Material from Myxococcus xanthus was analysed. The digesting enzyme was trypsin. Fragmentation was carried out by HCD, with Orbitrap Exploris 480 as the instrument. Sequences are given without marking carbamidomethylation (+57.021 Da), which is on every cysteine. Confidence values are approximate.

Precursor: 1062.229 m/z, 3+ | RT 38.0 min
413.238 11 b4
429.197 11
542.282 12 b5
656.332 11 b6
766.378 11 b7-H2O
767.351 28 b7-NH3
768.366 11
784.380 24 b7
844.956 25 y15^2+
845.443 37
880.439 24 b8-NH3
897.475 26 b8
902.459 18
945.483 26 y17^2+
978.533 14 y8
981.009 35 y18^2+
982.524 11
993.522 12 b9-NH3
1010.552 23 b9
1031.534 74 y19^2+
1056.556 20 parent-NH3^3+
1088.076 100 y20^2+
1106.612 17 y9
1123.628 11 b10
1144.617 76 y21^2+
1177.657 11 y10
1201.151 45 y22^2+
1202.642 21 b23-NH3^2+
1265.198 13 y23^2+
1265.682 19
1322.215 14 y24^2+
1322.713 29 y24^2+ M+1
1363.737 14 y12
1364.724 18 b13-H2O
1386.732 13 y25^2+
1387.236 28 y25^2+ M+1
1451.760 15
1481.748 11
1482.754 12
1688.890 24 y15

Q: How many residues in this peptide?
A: 29 amino acid residues.

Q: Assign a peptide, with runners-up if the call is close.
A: IGLEENQLIITASNPDLGEAKDVLELAYR
Confidence: secure, 99%

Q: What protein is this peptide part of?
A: Beta sliding clamp (HNV28_06655, A0A7Y4IFA1), residues 285 to 313; number of other genes with the same peptide: 1.

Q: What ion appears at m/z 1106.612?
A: m/z 1106.612 is due to y9, that is, the last 9 residues (KDVLELAYR), charge 1+.